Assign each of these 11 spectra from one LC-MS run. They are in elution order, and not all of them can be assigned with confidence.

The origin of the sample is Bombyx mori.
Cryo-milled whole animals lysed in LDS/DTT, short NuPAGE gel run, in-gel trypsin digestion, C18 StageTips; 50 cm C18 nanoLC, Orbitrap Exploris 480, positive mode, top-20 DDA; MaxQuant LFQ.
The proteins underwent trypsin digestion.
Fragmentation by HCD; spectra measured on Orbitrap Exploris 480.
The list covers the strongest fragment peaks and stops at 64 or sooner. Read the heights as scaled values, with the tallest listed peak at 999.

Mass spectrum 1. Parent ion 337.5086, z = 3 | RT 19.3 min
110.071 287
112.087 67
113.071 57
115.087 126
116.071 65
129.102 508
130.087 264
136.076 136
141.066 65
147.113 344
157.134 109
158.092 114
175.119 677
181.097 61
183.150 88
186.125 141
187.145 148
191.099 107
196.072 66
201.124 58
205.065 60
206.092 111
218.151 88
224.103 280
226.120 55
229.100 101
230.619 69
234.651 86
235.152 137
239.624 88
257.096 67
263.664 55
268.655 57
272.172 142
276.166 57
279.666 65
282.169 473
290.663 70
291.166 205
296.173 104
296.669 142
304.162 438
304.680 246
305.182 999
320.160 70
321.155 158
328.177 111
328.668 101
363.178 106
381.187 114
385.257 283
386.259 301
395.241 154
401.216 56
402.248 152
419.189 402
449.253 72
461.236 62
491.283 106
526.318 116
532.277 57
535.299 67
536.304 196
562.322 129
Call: HKDPIDER as its M+1 isotope
Conf.: near certain
Intensity explained: 24% | Backbone bonds with an ion: 5 of 7 | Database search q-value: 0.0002
Explained peaks: immonium H at 110.071; immonium R-NH3 at 112.087; y1-NH3 at 158.092; y1 at 175.119; b3++ at 191.099; b4-H2O++ at 230.619; b4++ at 239.624; y2 at 304.162; b3-H2O at 363.178; b3 at 381.187; y3 at 419.189; y4 at 532.277

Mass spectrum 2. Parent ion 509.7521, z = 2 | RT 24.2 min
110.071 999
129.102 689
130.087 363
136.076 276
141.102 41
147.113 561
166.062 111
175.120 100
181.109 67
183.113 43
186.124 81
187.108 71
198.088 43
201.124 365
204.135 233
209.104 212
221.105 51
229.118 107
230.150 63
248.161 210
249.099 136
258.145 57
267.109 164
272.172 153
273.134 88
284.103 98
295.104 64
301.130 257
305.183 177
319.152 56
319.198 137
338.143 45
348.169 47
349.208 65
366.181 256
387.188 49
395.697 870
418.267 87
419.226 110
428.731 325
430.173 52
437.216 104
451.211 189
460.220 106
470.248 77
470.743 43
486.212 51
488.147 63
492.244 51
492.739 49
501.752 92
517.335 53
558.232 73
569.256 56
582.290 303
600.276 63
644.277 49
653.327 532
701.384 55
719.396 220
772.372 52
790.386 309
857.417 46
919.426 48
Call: VEHAYNTGK
Conf.: near certain
Intensity explained: 71% | Backbone bonds with an ion: 8 of 8 | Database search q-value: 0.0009
Explained peaks: immonium H at 110.071; y1-H2O at 129.102; y1-NH3 at 130.087; immonium Y at 136.076; y1 at 147.113; internal HA-CO at 181.109; y2-H2O at 186.124; y2-NH3 at 187.108; a2 at 201.124; y2 at 204.135; internal HA at 209.104; b2 at 229.118; internal EH-H2O at 249.099; internal EH at 267.109; y3 at 305.183; b3-H2O at 348.169; b3 at 366.181; y7-NH3++ at 387.188; y7++ at 395.697; y4 at 419.226; b4 at 437.216; y8-H2O++ at 451.211; y8++ at 460.220; internal HAYN at 486.212; y5 at 582.290; b5 at 600.276; y6 at 653.327; y7-H2O at 772.372; y7 at 790.386; y8 at 919.426

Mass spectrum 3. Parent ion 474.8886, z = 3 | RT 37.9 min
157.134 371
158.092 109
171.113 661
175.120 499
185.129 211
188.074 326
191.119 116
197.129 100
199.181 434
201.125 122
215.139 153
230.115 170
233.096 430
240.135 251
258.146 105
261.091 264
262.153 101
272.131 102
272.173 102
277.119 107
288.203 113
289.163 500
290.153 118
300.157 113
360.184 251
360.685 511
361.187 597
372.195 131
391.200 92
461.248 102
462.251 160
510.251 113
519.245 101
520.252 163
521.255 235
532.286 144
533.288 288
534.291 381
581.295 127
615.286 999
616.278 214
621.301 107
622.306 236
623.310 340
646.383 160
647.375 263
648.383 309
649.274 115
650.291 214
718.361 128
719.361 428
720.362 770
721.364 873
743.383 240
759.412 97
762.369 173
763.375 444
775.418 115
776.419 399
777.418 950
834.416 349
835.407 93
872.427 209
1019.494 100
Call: MEAAFEKPNDNR as its M+1 isotope
Conf.: near certain
Intensity explained: 21% | Backbone bonds with an ion: 7 of 11 | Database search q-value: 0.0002
Explained peaks: y1-NH3 at 158.092; y1 at 175.120; a2 at 233.096; b2 at 261.091; y2 at 289.163; internal AAF at 290.153; y6++ at 372.195; y8++ at 510.251; y5 at 615.286; y6 at 743.383; y7 at 872.427; y8 at 1019.494

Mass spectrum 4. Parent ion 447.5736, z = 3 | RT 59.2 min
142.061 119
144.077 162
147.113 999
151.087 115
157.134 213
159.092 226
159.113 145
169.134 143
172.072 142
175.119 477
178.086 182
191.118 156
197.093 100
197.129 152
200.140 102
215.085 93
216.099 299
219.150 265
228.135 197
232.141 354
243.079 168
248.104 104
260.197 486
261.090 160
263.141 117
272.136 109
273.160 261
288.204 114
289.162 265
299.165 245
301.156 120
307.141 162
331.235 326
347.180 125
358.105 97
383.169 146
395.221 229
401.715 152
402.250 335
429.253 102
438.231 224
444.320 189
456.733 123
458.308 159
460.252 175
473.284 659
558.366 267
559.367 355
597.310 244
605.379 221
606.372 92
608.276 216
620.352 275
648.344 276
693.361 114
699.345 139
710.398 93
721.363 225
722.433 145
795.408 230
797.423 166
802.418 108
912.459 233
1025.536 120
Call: VSQIDSLHLDGR as its M+1 isotope
Conf.: near certain
Intensity explained: 17% | Backbone bonds with an ion: 8 of 11 | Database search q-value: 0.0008
Explained peaks: a2 at 159.113; y1 at 175.119; y2 at 232.141; y8++ at 456.733; y4 at 460.252; y5 at 597.310; y6-NH3 at 693.361; y6 at 710.398; y7 at 797.423; y8 at 912.459; y9 at 1025.536
Probably mixed in: SPTHAGGLFAINR/3 at m/z 447.57, with y2 at 289.162; y4 at 473.284; b7 at 608.276; y5 at 620.352; b8 at 721.363

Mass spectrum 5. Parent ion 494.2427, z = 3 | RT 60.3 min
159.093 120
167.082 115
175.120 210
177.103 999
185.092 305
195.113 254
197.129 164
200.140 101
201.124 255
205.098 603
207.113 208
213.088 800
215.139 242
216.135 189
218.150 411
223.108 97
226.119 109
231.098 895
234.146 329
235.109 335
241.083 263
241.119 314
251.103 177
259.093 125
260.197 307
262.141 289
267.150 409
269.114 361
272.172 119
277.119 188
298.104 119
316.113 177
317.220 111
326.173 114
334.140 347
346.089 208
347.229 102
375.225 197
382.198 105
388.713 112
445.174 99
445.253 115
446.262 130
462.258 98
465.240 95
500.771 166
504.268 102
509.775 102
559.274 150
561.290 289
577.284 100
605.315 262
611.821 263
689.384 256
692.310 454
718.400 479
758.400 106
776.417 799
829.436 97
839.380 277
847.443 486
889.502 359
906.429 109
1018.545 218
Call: (+42.01)-SEGFEISKDEVAK
Conf.: likely
Explained peaks: y2-H2O at 200.140; y2-NH3 at 201.124; y2 at 218.150; a2 at 231.098; b2-H2O at 241.083; b2 at 259.093; b3-H2O at 298.104; b3 at 316.113; y3 at 317.220; internal EGF at 334.140; y7++ at 388.713; b4-H2O at 445.174; y8++ at 445.253; y4 at 446.262; y9-H2O++ at 500.771; y9++ at 509.775; y5 at 561.290; y11++ at 611.821; y6 at 689.384; y7-H2O at 758.400; y7 at 776.417; y8 at 889.502; y9 at 1018.545

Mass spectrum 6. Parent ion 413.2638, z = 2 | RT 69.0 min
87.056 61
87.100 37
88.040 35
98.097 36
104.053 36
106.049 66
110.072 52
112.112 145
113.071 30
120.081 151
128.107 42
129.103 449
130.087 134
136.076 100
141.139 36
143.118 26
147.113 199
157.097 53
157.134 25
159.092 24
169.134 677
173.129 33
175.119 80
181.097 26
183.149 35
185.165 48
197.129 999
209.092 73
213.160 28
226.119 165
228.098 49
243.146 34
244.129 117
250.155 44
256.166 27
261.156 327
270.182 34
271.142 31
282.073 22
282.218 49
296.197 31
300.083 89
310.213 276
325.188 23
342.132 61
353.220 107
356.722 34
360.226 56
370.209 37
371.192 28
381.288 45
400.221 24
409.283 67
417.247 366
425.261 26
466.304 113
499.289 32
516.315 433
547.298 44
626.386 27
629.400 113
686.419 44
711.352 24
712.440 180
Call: (+26.02)-LGLVGVNK
Conf.: very likely
Intensity explained: 73% | Backbone bonds with an ion: 7 of 7 | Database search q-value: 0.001
Explained peaks: immonium N at 87.056; a1 at 112.112; y1-H2O at 129.103; y1-NH3 at 130.087; y1 at 147.113; internal VG at 157.097; a2 at 169.134; internal LV-CO at 185.165; b2 at 197.129; internal LV at 213.160; y2-H2O at 243.146; y2-NH3 at 244.129; internal VGV at 256.166; y2 at 261.156; internal GLV at 270.182; internal GVN at 271.142; a3 at 282.218; b3 at 310.213; y3 at 360.226; internal VGVN at 370.209; a4 at 381.288; y4-NH3 at 400.221; b4 at 409.283; y4 at 417.247; b5 at 466.304; y5-NH3 at 499.289; y5 at 516.315; y6 at 629.400; y7 at 686.419

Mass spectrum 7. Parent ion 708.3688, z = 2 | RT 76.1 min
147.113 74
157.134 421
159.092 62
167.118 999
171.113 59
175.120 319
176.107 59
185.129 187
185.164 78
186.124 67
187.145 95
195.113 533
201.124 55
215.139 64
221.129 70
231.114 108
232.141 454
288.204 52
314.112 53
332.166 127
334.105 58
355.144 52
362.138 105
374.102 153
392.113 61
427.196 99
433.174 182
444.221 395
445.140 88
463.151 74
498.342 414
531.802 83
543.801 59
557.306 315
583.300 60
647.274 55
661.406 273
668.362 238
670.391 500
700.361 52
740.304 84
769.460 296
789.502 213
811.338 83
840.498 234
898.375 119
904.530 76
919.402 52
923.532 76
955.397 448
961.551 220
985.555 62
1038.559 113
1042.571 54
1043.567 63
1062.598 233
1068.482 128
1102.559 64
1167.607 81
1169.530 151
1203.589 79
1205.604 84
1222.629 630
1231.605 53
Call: AIEDM(+15.99)AVILPN(+0.98)GR
Conf.: very likely
Intensity explained: 48% | Backbone bonds with an ion: 9 of 12 | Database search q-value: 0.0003
Explained peaks: a2 at 157.134; b2-H2O at 167.118; internal AV at 171.113; y1 at 175.120; b2 at 185.129; y2 at 232.141; internal DM(+15.99)A at 334.105; internal EDM(+15.99)-H2O at 374.102; internal EDM(+15.99) at 392.113; y4-NH3 at 427.196; internal DM(+15.99)AV at 433.174; y4 at 444.221; internal EDM(+15.99)A at 463.151; y5 at 557.306; b6 at 647.274; y6 at 670.391; y7 at 769.460; y8 at 840.498; y9-CH4SO at 923.532; y10-CH4SO at 1038.559; y10 at 1102.559; y11-CH4SO at 1167.607; y11 at 1231.605

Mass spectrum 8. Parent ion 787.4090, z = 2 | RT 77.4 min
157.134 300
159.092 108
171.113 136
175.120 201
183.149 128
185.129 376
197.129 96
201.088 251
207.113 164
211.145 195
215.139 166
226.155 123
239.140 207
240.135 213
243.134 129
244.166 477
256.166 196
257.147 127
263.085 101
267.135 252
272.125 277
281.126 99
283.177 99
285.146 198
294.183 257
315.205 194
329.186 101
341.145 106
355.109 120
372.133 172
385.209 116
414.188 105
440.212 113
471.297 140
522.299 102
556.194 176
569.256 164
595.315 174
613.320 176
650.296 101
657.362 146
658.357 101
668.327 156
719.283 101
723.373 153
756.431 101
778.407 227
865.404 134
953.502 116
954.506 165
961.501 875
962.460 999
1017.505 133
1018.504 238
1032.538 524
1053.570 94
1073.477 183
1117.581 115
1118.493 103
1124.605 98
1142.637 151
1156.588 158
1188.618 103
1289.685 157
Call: (+42.01)-LEEKAPDQVEVFK
Conf.: very likely
Intensity explained: 32% | Backbone bonds with an ion: 6 of 12 | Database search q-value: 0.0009
Explained peaks: a2 at 257.147; b2-H2O at 267.135; b2 at 285.146; y2 at 294.183; internal EKA at 329.186; internal PDQ at 341.145; b3 at 414.188; internal PDQV at 440.212; y4 at 522.299; internal PDQVE at 569.256; b5-H2O at 595.315; b5 at 613.320; internal PDQVEV at 668.327; parent-H2O++ at 778.407; y8 at 961.501; y9 at 1032.538; y10-H2O at 1142.637; y11 at 1289.685

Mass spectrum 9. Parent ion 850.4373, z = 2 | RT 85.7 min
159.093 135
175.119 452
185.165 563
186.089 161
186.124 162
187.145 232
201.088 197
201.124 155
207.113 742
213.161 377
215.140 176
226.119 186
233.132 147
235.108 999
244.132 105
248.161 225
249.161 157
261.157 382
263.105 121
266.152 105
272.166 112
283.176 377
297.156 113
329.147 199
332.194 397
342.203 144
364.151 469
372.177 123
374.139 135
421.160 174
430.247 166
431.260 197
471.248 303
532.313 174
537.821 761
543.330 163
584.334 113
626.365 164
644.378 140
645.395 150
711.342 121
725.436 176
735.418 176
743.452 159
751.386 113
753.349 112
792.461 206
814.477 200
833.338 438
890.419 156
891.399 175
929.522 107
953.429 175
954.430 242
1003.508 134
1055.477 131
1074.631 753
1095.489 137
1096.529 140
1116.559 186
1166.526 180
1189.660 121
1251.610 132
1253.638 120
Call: YAEFDPK(+57.02)FLTVANK
Conf.: likely
Explained peaks: internal AN at 186.089; internal LT-CO at 187.145; internal AE at 201.088; internal TV at 201.124; a2 at 207.113; internal LT at 215.140; b2 at 235.108; y2-NH3 at 244.132; y2 at 261.157; internal FD at 263.105; internal PK(+57.02) at 283.176; y3 at 332.194; b3 at 364.151; internal PK(+57.02)F at 430.247; y4 at 431.260; y5 at 532.313; y9++ at 537.821; internal PK(+57.02)FL at 543.330; internal PK(+57.02)FLT at 644.378; y6 at 645.395; y7 at 792.461; b7-NH3 at 891.399; b8 at 1055.477; y9 at 1074.631; y10 at 1189.660; b10-H2O at 1251.610

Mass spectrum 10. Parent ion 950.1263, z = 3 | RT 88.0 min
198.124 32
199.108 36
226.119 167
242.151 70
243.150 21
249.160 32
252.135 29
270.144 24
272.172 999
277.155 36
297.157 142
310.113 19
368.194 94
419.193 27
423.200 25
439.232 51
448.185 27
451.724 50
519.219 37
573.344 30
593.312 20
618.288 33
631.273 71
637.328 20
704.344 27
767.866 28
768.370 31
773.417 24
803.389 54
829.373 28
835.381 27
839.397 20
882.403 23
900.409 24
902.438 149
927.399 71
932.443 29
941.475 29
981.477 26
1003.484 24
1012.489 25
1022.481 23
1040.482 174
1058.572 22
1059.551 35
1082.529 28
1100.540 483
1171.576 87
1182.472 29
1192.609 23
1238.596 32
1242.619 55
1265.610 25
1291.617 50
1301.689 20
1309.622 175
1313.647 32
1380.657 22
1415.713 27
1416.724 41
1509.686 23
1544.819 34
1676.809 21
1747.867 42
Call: N(+0.98)GFQAVGDHIPTAPQAAAPTPGYTPDPR as its M+1 isotope
Conf.: very likely
Intensity explained: 80% | Backbone bonds with an ion: 14 of 27
Explained peaks: internal PQ-CO at 198.124; internal PT at 199.108; internal PQ at 226.119; internal PTA-H2O at 252.135; internal PTA at 270.144; y2 at 272.172; internal APQ at 297.157; internal GDH at 310.113; internal APQA at 368.194; internal TPGY at 419.193; internal GDHI at 423.200; internal PQAAA at 439.232; b4 at 448.185; y8++ at 451.724; b5 at 519.219; b6 at 618.288; internal PGYTPD at 631.273; b15++ at 767.866; b15++ 13C at 768.370; b16++ at 803.389; y8 at 902.438; b9 at 927.399; y9 at 1003.484; a10 at 1012.489; b10-H2O at 1022.481; b10 at 1040.482; y10-H2O at 1082.529; y10 at 1100.540; y11 at 1171.576; b12 at 1238.596; y12 at 1242.619; b13-H2O at 1291.617; b13 at 1309.622; y13 at 1313.647; b17 at 1676.809

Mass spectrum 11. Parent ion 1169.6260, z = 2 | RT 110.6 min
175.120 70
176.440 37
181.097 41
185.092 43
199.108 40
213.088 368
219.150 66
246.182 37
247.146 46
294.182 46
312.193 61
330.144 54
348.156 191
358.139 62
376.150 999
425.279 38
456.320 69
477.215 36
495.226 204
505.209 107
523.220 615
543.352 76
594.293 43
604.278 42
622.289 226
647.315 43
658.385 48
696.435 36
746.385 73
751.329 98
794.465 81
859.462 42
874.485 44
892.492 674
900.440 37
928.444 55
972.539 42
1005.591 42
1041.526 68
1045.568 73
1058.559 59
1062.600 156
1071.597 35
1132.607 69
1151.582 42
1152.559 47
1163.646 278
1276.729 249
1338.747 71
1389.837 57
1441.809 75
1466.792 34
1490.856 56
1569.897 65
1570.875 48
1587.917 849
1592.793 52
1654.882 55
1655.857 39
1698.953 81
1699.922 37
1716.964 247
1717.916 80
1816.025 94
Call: (+26.02)-EGYFVEPTIITGLPHDSPIVK
Conf.: very likely
Intensity explained: 84% | Backbone bonds with an ion: 14 of 20 | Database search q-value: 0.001
Explained peaks: internal PT-H2O at 181.097; a2 at 185.092; internal PT at 199.108; b2 at 213.088; internal FV-CO at 219.150; y2 at 246.182; internal FV at 247.146; internal PTI-H2O at 294.182; internal PTI at 312.193; a3 at 348.156; b3-H2O at 358.139; b3 at 376.150; internal PTII at 425.279; y4 at 456.320; a4 at 495.226; b4-H2O at 505.209; b4 at 523.220; y5 at 543.352; a5 at 594.293; b5-H2O at 604.278; b5 at 622.289; internal PHDSPI at 647.315; y6 at 658.385; b6 at 751.329; y15++ at 794.465; y8-H2O at 874.485; y8 at 892.492; y10-NH3 at 1045.568; y10 at 1062.600; y11 at 1163.646; y12 at 1276.729; y14 at 1490.856; y15-H2O at 1569.897; y15-NH3 at 1570.875; y15 at 1587.917; y16-H2O at 1698.953; y16-NH3 at 1699.922; y16 at 1716.964; y17 at 1816.025